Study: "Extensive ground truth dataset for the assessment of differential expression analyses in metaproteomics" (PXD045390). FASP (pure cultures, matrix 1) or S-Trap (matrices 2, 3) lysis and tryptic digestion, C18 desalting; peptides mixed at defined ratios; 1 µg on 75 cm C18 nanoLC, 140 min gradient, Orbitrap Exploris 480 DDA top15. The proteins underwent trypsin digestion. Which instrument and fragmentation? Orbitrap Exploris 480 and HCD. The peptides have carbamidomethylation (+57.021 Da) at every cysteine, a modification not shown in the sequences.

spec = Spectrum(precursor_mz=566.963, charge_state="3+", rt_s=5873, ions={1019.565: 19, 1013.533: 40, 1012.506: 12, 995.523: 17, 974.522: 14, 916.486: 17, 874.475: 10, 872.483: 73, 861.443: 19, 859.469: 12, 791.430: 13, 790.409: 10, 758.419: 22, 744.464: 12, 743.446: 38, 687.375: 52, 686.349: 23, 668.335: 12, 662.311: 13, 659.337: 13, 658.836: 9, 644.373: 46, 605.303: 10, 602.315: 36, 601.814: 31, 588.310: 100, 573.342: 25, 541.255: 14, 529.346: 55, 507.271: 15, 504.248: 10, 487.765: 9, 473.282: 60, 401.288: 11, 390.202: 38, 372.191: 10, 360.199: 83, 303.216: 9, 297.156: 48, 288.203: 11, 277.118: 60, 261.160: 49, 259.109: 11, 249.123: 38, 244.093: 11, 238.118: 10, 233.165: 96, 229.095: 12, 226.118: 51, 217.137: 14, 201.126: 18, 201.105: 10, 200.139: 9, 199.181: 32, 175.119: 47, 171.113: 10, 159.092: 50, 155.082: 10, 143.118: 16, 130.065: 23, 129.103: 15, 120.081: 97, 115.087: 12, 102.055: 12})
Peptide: EFLPQAPGTAVDIGAGR
Confidence: 99%
Modified residues: none
Elemental formula: C75H119N21O24
Calculated mass: 1697.8737 Da
Explained intensity: 51%
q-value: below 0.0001
Organism: Rhizobium johnstonii
Neutral mass: 1697.867 Da
Assigned peaks:
- 588.310: y(6)
- 120.081: imm. F
- 360.199: y(4)
- 473.282: y(5)
- 277.118: b(2)
- 687.375: y(7)
- 226.118: int PQ
- 297.156: int PQA
- 175.119: y(1)
- 1013.533: y(11)
- 390.202: b(3)
- 249.123: a(2)
- 686.349: b(6)
- 758.419: y(8)
- 995.523: y(11)-H2O
- 916.486: y(10)
- 143.118: int AV-CO
- 507.271: y(11)++
- 102.055: a(1)
- 668.335: b(6)-H2O
- 859.469: y(9)
- 1012.506: b(10)
- 259.109: b(2)-H2O
- 372.191: b(3)-H2O
- 155.082: int PG
- 171.113: int AV
Further peaks fit a co-eluting peptide: FLENLGSWNPMLAKDDEKR, charge 4, m/z 566.53; its peaks: b(2) 261.160, y(2) 303.216, b(4) 504.248, y(5) 662.311, y(6) 790.409, y(7) 861.443, y(8) 974.522